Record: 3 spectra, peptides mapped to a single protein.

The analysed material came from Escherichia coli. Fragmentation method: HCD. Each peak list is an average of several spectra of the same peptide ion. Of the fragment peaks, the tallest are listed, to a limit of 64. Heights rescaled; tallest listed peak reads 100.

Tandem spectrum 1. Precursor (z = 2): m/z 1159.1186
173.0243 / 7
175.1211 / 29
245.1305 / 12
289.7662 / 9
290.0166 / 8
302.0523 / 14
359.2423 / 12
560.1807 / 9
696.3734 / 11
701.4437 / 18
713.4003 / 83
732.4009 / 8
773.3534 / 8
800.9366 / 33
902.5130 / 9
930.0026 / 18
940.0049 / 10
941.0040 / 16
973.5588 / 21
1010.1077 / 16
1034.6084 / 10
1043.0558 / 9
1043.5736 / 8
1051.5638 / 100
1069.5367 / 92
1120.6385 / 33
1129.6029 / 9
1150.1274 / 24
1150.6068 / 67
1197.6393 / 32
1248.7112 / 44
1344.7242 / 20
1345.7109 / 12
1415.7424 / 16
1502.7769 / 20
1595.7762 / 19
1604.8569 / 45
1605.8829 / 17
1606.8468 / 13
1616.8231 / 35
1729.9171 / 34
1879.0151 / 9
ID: SKPFKLNSAFKPSGDQPEAIR
Certainty: 0.98
Ion assignments: [(175.1211, "y1"), (245.1305, "internal PF"), (359.2423, "y3"), (696.3734, "y6-NH3"), (701.4437, "b6"), (713.4003, "y6"), (902.5130, "b8"), (973.5588, "b9"), (1043.0558, "y19-NH3²⁺"), (1043.5736, "y19-NH3²⁺ iso1"), (1051.5638, "y19²⁺"), (1069.5367, "y10"), (1120.6385, "b10"), (1150.1274, "parent-H2O²⁺"), (1150.6068, "parent-NH3²⁺"), (1197.6393, "y11"), (1248.7112, "b11"), (1344.7242, "y12"), (1345.7109, "y12 iso1"), (1415.7424, "y13"), (1502.7769, "y14"), (1604.8569, "b15"), (1605.8829, "b15 iso1"), (1616.8231, "y15"), (1729.9171, "y16")]

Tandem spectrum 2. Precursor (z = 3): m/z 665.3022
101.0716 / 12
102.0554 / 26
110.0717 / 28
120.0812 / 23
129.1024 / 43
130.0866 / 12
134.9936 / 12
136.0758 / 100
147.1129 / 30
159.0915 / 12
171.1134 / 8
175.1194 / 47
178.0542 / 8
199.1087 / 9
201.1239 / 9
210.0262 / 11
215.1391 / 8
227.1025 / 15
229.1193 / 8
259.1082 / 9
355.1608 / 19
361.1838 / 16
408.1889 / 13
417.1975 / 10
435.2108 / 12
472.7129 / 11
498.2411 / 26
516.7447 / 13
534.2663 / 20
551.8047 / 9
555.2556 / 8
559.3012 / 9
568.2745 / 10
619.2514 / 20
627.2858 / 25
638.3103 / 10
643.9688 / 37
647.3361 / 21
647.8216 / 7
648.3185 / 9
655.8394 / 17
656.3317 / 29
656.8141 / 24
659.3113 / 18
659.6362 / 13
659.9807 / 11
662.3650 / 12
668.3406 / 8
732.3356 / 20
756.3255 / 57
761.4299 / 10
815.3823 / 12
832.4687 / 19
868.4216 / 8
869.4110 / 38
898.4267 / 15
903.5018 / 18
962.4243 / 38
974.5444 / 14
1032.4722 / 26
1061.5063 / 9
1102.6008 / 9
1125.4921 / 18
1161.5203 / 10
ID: RM(+15.99)AEDLTEYLEEHGER
Certainty: 0.99
Ion assignments: [(102.0554, "Imm-E"), (110.0717, "Imm-H"), (136.0758, "Imm-Y"), (175.1194, "y1"), (201.1239, "internal DL-CO"), (215.1391, "internal LT"), (229.1193, "internal DL"), (361.1838, "y3"), (408.1889, "b7-H2O²⁺"), (417.1975, "b7²⁺"), (435.2108, "y7²⁺"), (472.7129, "b8-H2O²⁺"), (498.2411, "y4"), (516.7447, "y8²⁺"), (555.2556, "b5-CH4SO"), (619.2514, "b5"), (627.2858, "y5"), (643.9688, "parent-CH4SO³⁺"), (668.3406, "b6-CH4SO"), (732.3356, "b6"), (756.3255, "y6"), (869.4110, "y7"), (898.4267, "b8-CH4SO"), (962.4243, "b8"), (1032.4722, "y8"), (1061.5063, "b9-CH4SO"), (1125.4921, "b9"), (1161.5203, "y9")]

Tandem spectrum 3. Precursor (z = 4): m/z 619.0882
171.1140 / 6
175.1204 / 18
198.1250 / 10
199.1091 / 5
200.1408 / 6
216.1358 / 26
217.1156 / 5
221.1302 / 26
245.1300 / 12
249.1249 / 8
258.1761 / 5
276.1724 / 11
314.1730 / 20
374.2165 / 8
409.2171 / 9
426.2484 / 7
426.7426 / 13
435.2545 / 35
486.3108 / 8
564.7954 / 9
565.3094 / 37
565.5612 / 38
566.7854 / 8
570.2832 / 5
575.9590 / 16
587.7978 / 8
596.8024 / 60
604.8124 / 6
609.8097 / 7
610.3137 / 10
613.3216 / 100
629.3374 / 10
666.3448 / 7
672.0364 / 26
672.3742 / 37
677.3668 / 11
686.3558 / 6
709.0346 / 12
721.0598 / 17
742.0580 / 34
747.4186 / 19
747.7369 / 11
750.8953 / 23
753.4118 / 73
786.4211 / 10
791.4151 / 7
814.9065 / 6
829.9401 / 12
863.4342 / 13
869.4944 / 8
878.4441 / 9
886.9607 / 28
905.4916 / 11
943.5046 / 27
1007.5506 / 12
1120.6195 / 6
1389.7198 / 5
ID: SKPFKLNSAFKPSGDQPEAIRR
Certainty: 0.99
Ion assignments: [(175.1204, "y1"), (198.1250, "b2-H2O"), (199.1091, "b2-NH3"), (216.1358, "b2"), (245.1300, "internal PF"), (258.1761, "y4²⁺"), (276.1724, "internal FK"), (314.1730, "internal EAI"), (374.2165, "b10³⁺"), (409.2171, "y11³⁺"), (426.2484, "y7-H2O²⁺"), (426.7426, "y7-NH3²⁺"), (435.2545, "y7²⁺"), (486.3108, "internal PFKL"), (564.7954, "y10²⁺"), (565.3094, "y20⁴⁺"), (565.5612, "y20⁴⁺ iso1"), (604.8124, "y11-NH3²⁺"), (613.3216, "y11²⁺"), (629.3374, "y17³⁺"), (672.0364, "y18³⁺"), (672.3742, "y18³⁺ iso1"), (677.3668, "y12²⁺"), (721.0598, "y19³⁺"), (753.4118, "y20³⁺"), (786.4211, "y14²⁺"), (829.9401, "y15²⁺"), (869.4944, "y7"), (878.4441, "y16-NH3²⁺"), (886.9607, "y16²⁺"), (943.5046, "y17²⁺"), (1007.5506, "y18²⁺"), (1120.6195, "b10")]

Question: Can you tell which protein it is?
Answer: UvrABC system protein B (uvrB, P0A8F8).

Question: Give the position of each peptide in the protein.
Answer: SKPFKLNSAFKPSGDQPEAIR (2-22), SKPFKLNSAFKPSGDQPEAIRR (2-23), RMAEDLTEYLEEHGER (457-472).

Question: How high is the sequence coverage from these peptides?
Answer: Sequence coverage is 6% (38 of 673 residues).